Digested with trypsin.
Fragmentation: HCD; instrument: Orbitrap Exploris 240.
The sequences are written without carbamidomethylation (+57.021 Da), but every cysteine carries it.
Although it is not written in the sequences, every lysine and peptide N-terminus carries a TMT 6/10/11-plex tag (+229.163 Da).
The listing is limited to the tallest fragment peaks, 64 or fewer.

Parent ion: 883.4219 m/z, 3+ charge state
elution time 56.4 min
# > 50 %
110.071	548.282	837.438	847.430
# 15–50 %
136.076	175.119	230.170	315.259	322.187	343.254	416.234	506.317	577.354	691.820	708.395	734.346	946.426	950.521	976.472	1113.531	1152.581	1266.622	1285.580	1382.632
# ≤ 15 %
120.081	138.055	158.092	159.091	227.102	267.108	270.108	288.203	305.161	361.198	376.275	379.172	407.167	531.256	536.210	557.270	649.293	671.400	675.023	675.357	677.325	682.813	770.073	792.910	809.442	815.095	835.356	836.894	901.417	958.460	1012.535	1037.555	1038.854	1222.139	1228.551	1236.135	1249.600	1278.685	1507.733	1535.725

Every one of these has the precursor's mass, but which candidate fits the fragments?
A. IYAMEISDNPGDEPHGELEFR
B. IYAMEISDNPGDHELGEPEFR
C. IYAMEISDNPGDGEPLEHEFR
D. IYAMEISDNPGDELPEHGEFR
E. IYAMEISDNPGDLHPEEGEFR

B = IYAMEISDNPGDHELGEPEFR. Matched b and y ions stand at 18 for A, 25 for B, 18 for C, 18 for D and 18 for E.

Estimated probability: 0.99
Annotation: 110.07 -> imm H | 120.08 -> imm F | 136.08 -> imm Y | 158.09 -> y(1)-NH3 | 175.12 -> y(1) | 227.10 -> int(EP) | 230.17 -> intact tag | 267.11 -> int(HE) | 270.11 -> int(PGD) | 305.16 -> y(2)-NH3 | 315.26 -> a(1) | 322.19 -> y(2) | 343.25 -> b(1) | 407.17 -> int(PGDH) | 506.32 -> b(2) | 531.26 -> y(4)-NH3 | 536.21 -> int(PGDHE) | 548.28 -> y(4) | 557.27 -> y(9)++ | 577.35 -> b(3) | 649.29 -> int(PGDHEL) | 677.33 -> y(5) | 682.81 -> y(12)-H2O++ | 691.82 -> y(12)++ | 708.40 -> b(4) | 734.35 -> y(6) | 809.44 -> a(5) | 836.89 -> b(13)++ | 837.44 -> b(5) | 847.43 -> y(7) | 901.42 -> b(14)++ | 950.52 -> b(6) | 958.46 -> y(8)-H2O | 976.47 -> y(8) | 1037.56 -> b(7) | 1113.53 -> y(9) | 1152.58 -> b(8) | 1228.55 -> y(10) | 1249.60 -> b(9)-NH3 | 1266.62 -> b(9) | 1285.58 -> y(11) | 1382.63 -> y(12) | 1507.73 -> a(12) | 1535.73 -> b(12)